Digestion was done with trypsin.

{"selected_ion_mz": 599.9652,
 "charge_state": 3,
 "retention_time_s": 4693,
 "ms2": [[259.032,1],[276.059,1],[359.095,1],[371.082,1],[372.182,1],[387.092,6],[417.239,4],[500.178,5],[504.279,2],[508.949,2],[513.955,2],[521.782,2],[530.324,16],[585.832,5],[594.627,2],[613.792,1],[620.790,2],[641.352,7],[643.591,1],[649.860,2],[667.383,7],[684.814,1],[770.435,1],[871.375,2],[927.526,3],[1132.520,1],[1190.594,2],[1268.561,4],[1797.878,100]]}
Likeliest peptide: C[Pyro-carbamidomethyl]DQLQKDFLHLIER, likely
Matched peaks: 1797.878 (p), 530.324 (y(4)), 641.352 (y(10)-17^2), 667.383 (y(5)), 387.092 (b(3)), 500.178 (b(4)), 585.832 (y(9)^2), 417.239 (y(3)), 1268.561 (b(10)), 927.526 (y(7)), 521.782 (y(8)^2), 649.860 (y(10)^2), 513.955 (y(12)^3), 504.279 (int KDFL), 359.095 (a(3)), 259.032 (b(2)), 770.435 (y(12)^2), 372.182 (int QKD)